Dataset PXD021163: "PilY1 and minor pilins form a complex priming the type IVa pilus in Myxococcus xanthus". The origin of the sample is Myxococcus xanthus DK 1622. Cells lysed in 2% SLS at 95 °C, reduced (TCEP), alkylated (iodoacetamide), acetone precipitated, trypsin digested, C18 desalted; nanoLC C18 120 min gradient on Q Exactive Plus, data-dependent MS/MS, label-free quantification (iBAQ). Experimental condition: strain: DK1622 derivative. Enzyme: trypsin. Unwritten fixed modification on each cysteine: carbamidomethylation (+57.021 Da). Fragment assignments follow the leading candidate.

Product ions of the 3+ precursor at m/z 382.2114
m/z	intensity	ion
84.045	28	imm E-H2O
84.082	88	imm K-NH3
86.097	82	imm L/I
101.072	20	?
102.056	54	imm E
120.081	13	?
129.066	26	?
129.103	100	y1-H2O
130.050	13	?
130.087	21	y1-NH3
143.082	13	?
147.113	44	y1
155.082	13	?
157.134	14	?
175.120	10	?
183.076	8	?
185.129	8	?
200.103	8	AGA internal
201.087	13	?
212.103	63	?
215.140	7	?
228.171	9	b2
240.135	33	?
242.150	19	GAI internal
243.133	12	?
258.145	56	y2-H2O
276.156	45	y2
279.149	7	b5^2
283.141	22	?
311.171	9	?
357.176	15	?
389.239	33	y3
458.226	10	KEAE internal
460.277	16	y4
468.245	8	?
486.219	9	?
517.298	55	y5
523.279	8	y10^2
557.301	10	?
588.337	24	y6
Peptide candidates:
1. VKEAEAGAIEK (confident)
Modifications: none
Elemental formula: C49H85N13O18
Monoisotopic mass: 1143.6136 Da
Precursor mass error: -1.0 ppm
Matched intensity: 68%
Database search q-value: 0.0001
Source protein: Inner membrane protein YqiK (MXAN_3571, Q1D6G2)
Position in protein: 478-488
Taxon: Myxococcus xanthus
Observed mass: 1143.612 Da
Order not shown by the fragments: E3-E5